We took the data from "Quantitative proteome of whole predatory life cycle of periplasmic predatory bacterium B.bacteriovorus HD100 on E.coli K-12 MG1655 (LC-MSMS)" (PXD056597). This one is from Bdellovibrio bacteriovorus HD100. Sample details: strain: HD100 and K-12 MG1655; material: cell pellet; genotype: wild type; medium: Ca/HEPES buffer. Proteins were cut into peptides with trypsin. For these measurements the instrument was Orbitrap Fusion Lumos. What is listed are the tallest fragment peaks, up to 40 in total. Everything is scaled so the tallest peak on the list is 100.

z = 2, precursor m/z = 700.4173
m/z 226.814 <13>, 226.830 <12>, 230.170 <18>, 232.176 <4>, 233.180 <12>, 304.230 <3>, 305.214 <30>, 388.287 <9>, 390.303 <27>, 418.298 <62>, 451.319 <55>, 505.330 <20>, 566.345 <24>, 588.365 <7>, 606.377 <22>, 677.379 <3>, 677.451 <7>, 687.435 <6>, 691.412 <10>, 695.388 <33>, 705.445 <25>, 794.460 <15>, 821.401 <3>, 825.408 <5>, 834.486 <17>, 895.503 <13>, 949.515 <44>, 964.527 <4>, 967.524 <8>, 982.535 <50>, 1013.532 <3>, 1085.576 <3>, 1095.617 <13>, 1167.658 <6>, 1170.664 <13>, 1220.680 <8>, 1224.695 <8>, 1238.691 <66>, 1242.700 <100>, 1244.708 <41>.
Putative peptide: (tmtpro)-ISTVEDK(tmtpro)
Posterior probability: 99%
PTMs: a TMTpro tag on the N-terminus and a TMTpro tag on K7
Formula: C49[13C]14H108N10[15N]4O20
Explained intensity: 58%
Backbone bonds with an ion: 6 of 6
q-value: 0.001
Taxon: Bdellovibrio bacteriovorus
Assigned peaks:
m/z 226.814 <13> = ?, 226.830 <12> = ?, 230.170 <18> = ?, 232.176 <4> = ?, 233.180 <12> = ?, 304.230 <3> = ?, 305.214 <30> = tag ion, 388.287 <9> = ?, 390.303 <27> = a1, 418.298 <62> = b1, 451.319 <55> = y1, 505.330 <20> = b2, 566.345 <24> = y2, 588.365 <7> = b3-H2O, 606.377 <22> = b3, 677.379 <3> = y3-H2O, 677.451 <7> = a4, 687.435 <6> = b4-H2O, 691.412 <10> = precursor-H2O++, 695.388 <33> = y3, 705.445 <25> = b4, 794.460 <15> = y4, 821.401 <3> = ?, 825.408 <5> = ?, 834.486 <17> = b5, 895.503 <13> = y5, 949.515 <44> = b6, 964.527 <4> = y6-H2O, 967.524 <8> = ?, 982.535 <50> = y6, 1013.532 <3> = ?, 1085.576 <3> = ?, 1095.617 <13> = ?, 1167.658 <6> = ?, 1170.664 <13> = ?, 1220.680 <8> = ?, 1224.695 <8> = ?, 1238.691 <66> = ?, 1242.700 <100> = ?, 1244.708 <41> = ?.